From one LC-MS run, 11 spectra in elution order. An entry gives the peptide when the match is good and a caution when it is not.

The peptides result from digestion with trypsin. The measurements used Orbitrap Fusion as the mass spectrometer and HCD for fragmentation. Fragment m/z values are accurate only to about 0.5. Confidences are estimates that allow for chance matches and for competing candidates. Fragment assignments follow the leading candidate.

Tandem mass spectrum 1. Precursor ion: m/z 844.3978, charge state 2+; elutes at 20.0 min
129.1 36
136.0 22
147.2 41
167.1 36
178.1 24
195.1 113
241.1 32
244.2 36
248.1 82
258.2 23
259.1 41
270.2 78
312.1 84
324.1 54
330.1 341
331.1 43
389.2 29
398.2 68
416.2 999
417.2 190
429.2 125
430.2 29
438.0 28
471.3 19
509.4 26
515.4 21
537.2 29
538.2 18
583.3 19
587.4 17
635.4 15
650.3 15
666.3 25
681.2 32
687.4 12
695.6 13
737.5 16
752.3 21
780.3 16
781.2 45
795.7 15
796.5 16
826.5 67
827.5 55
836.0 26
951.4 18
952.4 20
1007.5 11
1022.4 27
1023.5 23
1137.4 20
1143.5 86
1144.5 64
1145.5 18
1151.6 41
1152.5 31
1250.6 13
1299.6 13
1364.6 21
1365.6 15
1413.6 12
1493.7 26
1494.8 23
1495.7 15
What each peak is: y1-H2O = 129.1, Imm-Y = 136.0, y1 = 147.2, a2 = 167.1, b2-NH3 = 178.1, b2 = 195.1, y3 = 389.2, b4 = 438.0, a5 = 509.4, b5 = 537.2, b6 = 666.3, y5 = 681.2, y6 = 752.3, b10 = 1007.5, y9 = 1022.4, y10 = 1151.6, y10 M+1 = 1152.5, b12 = 1299.6, y13 = 1493.7, y13 M+1 = 1494.8
Call: GHQDVEAAQAEYVE[Methyl]K, probability 15%; GHQDVEAAQAE[Methyl]YVEK, probability 15%; other, probability 70%
Same sequence; the site is what is uncertain.

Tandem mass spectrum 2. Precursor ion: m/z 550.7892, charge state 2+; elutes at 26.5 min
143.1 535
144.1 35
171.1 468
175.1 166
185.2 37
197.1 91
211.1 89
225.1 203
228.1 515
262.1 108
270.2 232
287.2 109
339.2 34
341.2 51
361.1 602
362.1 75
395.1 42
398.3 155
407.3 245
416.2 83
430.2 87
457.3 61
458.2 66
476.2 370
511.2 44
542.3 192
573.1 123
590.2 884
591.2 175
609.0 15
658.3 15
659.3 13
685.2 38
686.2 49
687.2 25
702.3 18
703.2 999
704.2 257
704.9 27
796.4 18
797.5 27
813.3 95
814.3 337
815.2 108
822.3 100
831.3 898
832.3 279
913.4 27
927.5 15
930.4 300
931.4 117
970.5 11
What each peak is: a2 = 143.1, b2 = 171.1, y1 = 175.1, b3 = 270.2, y3 = 361.1, y3 M+1 = 362.1, b4 = 398.3, y7-H2O^2+ = 407.3, y7^2+ = 416.2, y4-H2O = 458.2, y4 = 476.2, b5 = 511.2, y5-NH3 = 573.1, y5 = 590.2, y5 M+1 = 591.2, y6-H2O = 685.2, y6-NH3 = 686.2, y6-NH3 M+1 = 687.2, y6 = 703.2, y6 M+1 = 704.2, b8 = 797.5, y7-H2O = 813.3, y7 = 831.3, y7 M+1 = 832.3, y8-NH3 = 913.4, y8 = 930.4, y8 M+1 = 931.4
Call: GLVQINN[Deamidated]GER, probability 95%

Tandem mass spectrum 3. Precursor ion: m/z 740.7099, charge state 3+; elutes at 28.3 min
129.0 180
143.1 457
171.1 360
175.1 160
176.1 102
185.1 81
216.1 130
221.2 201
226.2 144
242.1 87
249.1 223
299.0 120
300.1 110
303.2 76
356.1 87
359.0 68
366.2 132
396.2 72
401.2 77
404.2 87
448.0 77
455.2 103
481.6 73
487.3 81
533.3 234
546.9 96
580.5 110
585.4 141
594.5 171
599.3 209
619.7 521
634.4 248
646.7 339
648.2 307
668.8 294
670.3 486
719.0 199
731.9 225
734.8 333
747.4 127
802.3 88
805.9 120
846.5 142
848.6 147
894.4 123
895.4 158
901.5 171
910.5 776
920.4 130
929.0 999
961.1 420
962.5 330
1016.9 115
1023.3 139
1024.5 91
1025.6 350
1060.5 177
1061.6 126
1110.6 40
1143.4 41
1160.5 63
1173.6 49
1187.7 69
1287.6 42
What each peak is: y1-H2O = 129.0, a2 = 143.1, b2 = 171.1, y2 = 303.2, b4 = 401.2, y3 = 404.2, y7^2+ = 448.0, b9^2+ = 481.6, y4 = 533.3, y9^2+ = 580.5, b11^2+ = 599.3, y5 = 648.2, precursor-H2O^3+ = 734.8, b8-H2O = 846.5, y7 = 894.4, y15-H2O^2+ = 901.5, y15^2+ = 910.5, y16^2+ = 961.1, y8 = 1023.3, y8 M+1 = 1024.5, y17^2+ = 1025.6, b10 = 1060.5, b10 M+1 = 1061.6, y9-NH3 = 1143.4, y9 = 1160.5
Call: GLETPLRPPVHEMDN[Deamidated]ETRK, probability 98%

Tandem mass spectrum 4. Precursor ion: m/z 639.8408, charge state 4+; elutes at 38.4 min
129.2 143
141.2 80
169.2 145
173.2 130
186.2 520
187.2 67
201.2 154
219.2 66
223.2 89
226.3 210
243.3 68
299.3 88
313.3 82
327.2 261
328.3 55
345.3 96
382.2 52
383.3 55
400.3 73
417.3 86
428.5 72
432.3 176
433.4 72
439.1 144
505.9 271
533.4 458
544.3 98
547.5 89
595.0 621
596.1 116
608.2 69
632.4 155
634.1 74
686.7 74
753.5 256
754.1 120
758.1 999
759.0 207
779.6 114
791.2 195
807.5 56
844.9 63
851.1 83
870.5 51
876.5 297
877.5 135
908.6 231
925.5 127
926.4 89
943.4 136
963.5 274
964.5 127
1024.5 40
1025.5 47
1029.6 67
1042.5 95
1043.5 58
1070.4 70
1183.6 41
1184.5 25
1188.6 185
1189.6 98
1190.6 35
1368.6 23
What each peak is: b2-NH3 = 169.2, y3^2+ = 173.2, b2 = 186.2, b3 = 299.3, y3-H2O = 327.2, y3 = 345.3, b4-H2O = 382.2, b4-NH3 = 383.3, b4 = 400.3, y4 = 432.3, y4 M+1 = 433.4, y8^2+ = 439.1, y14^3+ = 505.9, y5 = 533.4, y11^2+ = 595.0, y6 = 632.4, y19^3+ = 686.7, y21^3+ = 753.5, y14^2+ = 758.1, y7 = 779.6, y22^3+ = 791.2, y15^2+ = 807.5, y16^2+ = 851.1, y8 = 876.5, y8 M+1 = 877.5, y17^2+ = 908.6, b9-H2O = 925.5, b9-H2O M+1 = 926.4, b9 = 943.4, y9 = 963.5, y9 M+1 = 964.5, b10-H2O = 1024.5, b10-NH3 = 1025.5, y19^2+ = 1029.6, b10 = 1042.5, b10 M+1 = 1043.5, y11 = 1188.6, y11 M+1 = 1189.6, b13 = 1368.6
Call: ANITVNKN[Deamidated]SVPNDPKSPFVTSGIR, probability 80%; ANITVN[Deamidated]KNSVPNDPKSPFVTSGIR, probability 20%
Same sequence; the site is what is uncertain.

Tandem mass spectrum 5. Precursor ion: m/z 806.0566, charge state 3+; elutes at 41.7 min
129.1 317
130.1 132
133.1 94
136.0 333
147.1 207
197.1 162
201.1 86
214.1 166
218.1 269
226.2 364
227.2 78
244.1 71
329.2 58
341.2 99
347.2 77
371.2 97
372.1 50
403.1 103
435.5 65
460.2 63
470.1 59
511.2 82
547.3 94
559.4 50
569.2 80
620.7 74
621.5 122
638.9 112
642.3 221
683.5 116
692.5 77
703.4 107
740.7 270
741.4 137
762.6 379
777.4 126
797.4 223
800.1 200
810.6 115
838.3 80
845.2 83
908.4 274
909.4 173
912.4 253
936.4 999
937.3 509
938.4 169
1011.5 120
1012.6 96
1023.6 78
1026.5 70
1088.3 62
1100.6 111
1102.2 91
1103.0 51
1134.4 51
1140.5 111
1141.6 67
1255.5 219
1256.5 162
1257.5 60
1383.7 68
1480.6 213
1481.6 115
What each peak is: y1-H2O = 129.1, Imm-Y = 136.0, y1 = 147.1, y2-NH3 = 201.1, b2 = 214.1, y2 = 218.1, y3-H2O = 329.2, y3 = 347.2, b7^2+ = 403.1, y4 = 460.2, b5 = 511.2, y5 = 547.3, b11^2+ = 638.9, b6 = 642.3, y12-H2O^2+ = 683.5, y12^2+ = 692.5, b12^2+ = 703.4, y13^2+ = 740.7, a7 = 777.4, y7 = 797.4, precursor-H2O^3+ = 800.1, b14^2+ = 810.6, a8 = 908.4, y8 = 912.4, b8 = 936.4, b8 M+1 = 937.3, y9 = 1011.5, y9 M+1 = 1012.6, b18-H2O^2+ = 1026.5, y19^2+ = 1102.2, y10 = 1140.5, y10 M+1 = 1141.6, y11 = 1255.5, y11 M+1 = 1256.5, y12 = 1383.7, y13 = 1480.6, y13 M+1 = 1481.6
Call: GRPVTMYMPKDQ[Deamidated]VDSYSLEAK, probability 99%

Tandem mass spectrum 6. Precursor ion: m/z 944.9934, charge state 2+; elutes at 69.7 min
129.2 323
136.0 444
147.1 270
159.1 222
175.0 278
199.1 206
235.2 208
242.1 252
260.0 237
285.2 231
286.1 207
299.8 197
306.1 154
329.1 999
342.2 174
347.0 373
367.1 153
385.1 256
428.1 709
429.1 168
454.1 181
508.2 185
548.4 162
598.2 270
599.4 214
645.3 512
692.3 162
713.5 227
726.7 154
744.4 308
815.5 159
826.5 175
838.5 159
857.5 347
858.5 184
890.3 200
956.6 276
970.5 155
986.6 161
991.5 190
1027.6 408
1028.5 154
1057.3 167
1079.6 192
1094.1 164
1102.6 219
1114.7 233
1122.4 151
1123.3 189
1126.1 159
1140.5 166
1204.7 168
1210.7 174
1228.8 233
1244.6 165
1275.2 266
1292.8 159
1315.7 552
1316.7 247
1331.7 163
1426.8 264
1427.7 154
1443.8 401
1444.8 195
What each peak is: y1-H2O = 129.2, y1 = 147.1, b2-H2O = 242.1, b2 = 260.0, b3-H2O = 329.1, b3 = 347.0, b4-H2O = 428.1, b4-H2O M+1 = 429.1, y4 = 508.2, y5 = 645.3, y6 = 744.4, y15^2+ or b15^2+ = 815.5, y7 = 857.5, y7 M+1 = 858.5, y8 = 956.6, y9 = 1027.6, y9 M+1 = 1028.5, y10 = 1114.7, y11-H2O = 1210.7, b12 = 1244.6, y12 = 1315.7, y12 M+1 = 1316.7, y13 = 1443.8, y13 M+1 = 1444.8
Call: [Carbamyl]-SESVQSNSAVLVHFTLK, probability 85%; other, probability 15%

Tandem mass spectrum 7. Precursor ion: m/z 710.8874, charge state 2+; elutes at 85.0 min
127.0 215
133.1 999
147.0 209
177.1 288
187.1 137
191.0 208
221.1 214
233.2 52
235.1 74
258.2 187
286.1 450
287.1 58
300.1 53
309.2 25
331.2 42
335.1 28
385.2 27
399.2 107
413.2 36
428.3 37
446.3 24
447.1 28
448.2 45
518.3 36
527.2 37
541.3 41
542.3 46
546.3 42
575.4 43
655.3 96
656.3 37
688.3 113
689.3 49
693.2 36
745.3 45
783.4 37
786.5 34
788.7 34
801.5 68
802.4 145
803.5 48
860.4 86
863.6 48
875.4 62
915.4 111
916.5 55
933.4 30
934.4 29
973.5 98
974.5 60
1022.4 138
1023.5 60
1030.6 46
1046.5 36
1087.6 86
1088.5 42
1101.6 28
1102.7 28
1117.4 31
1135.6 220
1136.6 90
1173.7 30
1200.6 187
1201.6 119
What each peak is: y2 = 221.1, a2 = 258.2, b2 = 286.1, y4 = 335.1, b3 = 399.2, y5 = 448.2, a4 = 518.3, b4 = 546.3, b7 = 860.4, y9 = 875.4, b8 = 973.5, b8 M+1 = 974.5, y10 = 1022.4, y10 M+1 = 1023.5, y11 = 1135.6, y11 M+1 = 1136.6, b11 = 1200.6, b11 M+1 = 1201.6
Call: VWIFKGEILGGMA, probability 99%

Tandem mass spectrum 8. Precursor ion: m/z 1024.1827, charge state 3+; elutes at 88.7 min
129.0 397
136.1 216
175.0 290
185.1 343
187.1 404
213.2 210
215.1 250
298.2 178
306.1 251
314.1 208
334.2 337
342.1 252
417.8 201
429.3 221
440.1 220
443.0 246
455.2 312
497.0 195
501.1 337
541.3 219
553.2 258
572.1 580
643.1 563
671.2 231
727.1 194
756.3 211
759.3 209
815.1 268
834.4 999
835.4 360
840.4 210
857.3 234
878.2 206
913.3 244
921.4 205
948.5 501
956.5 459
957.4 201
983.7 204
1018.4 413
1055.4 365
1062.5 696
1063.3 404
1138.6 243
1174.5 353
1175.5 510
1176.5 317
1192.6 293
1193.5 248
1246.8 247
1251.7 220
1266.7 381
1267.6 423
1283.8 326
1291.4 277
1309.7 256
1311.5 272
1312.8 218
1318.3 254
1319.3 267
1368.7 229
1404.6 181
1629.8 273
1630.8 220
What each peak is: Imm-Y = 136.1, y1 = 175.0, b2 = 185.1, b4^2+ = 215.1, b3 = 298.2, y7^2+ = 417.8, b4 = 429.3, b6 = 671.2, y7 = 834.4, y7 M+1 = 835.4, b8-NH3 = 840.4, b8 = 857.3, y8 = 948.5, b9 = 956.5, b9 M+1 = 957.4, y9 = 1062.5, y9 M+1 = 1063.3, y10 = 1175.5, y10 M+1 = 1176.5, y14 = 1629.8, y14 M+1 = 1630.8
Call: IAIMQNGEVVQVGTPDEIINNPANDYVR isolated at M+1, probability 45%; IAIMQNGEVVQVGTPDEILNNPANDYVR isolated at M+1, probability 45%
Mass alone cannot separate the I and L versions.

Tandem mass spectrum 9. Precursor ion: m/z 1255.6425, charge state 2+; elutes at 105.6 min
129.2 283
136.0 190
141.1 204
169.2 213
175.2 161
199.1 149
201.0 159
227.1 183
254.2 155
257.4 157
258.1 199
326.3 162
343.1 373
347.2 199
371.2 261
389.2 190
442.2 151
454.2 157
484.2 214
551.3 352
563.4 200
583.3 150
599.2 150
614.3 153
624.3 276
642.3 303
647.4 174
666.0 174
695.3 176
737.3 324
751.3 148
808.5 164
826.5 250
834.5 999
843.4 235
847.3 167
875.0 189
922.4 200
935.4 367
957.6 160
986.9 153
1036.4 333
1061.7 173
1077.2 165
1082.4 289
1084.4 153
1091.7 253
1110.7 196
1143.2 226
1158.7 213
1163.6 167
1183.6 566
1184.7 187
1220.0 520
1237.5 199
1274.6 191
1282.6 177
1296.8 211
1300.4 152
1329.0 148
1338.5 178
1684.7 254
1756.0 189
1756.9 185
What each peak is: y1-H2O = 129.2, b2 = 201.0, b3 = 258.1, a4 = 343.1, y3 = 347.2, b4 = 371.2, b5 = 484.2, y5 = 551.3, a7 = 614.3, b7-H2O = 624.3, b7 = 642.3, y7 = 737.3, b9-H2O = 808.5, b9 = 826.5, y8 = 834.5, y16^2+ = 843.4, y9 = 935.4, y10 = 1036.4, y11 = 1183.6, y11 M+1 = 1184.7, y24^2+ = 1220.0, y12 = 1296.8, y16 = 1684.7, y17 or b18-H2O = 1756.0
Call: AEGILGTIAGDDTIFTTPAN[Deamidated]GFTVK, probability 98%

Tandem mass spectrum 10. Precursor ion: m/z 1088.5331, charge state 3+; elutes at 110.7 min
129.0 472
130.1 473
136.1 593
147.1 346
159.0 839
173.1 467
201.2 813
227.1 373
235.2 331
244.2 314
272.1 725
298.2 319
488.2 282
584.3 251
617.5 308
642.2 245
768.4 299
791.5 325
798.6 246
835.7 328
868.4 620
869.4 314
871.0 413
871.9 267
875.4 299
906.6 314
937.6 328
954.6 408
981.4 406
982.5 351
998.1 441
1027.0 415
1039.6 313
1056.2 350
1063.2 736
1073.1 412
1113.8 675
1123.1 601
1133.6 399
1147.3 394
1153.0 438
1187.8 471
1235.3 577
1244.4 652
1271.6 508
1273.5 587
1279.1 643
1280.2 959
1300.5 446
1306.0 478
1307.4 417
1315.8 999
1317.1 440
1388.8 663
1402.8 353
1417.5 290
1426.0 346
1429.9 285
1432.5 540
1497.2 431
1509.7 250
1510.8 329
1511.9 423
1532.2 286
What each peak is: Imm-W = 159.0, a2 = 173.1, b2 = 201.2, a3 = 244.2, y2 or b3 = 272.1, b5 = 488.2, y18^3+ = 642.2, y15^2+ = 791.5, y7 = 875.4, y17^2+ = 906.6, b20^2+ = 998.1, y20^2+ = 1063.2, y21^2+ = 1113.8, y23^2+ = 1244.4, y26^2+ = 1388.8, b27-NH3^2+ = 1417.5, b27^2+ = 1426.0, y27^2+ = 1432.5, y14 = 1510.8, y29^2+ = 1532.2
Call: SLAESFAANFTAELDN[Deamidated]AGLAHGTVQWFAAPR, probability 45%; SLAESFAANFTAELDNAGLAHGTVQ[Deamidated]WFAAPR, probability 10%; SLAESFAAN[Deamidated]FTAELDNAGLAHGTVQWFAAPR, probability 5%; other, probability 40%
Same sequence; the site is what is uncertain.

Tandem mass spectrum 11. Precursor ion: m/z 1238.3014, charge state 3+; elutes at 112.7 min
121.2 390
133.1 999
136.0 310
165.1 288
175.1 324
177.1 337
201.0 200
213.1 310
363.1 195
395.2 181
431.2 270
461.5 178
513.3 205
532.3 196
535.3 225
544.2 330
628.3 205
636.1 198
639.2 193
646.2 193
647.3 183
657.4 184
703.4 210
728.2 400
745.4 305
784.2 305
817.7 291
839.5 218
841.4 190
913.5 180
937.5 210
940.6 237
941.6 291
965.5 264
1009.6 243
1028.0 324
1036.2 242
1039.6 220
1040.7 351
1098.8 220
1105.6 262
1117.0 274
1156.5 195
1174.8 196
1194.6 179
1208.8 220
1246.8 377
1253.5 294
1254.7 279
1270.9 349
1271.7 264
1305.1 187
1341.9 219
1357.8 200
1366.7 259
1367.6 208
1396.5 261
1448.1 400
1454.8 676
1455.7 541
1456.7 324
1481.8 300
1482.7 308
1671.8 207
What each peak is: Imm-Y = 136.0, y1 = 175.1, y4 = 532.3, y5-H2O = 628.3, y5 = 646.2, y6 = 745.4, b16^2+ = 839.5, b8 = 841.4, b9 = 940.6, b10 = 1039.6, y10-NH3 = 1156.5, b13 = 1366.7, b13 M+1 = 1367.6, b27^2+ = 1448.1, y13 = 1454.8, y13 M+1 = 1455.7, b14 = 1481.8, b14 M+1 = 1482.7
Call: HSLLGYLGVVVDIDPVYSLSEPSPDELAVNDELR isolated at M+2, probability 70%; HSLLGYLGVVVDIDPVYSLSEPSPDELAVN[Deamidated]DELR isolated at M+1, probability 20%
A deamidated peptide is hard to tell from a heavier isotope of the unmodified one.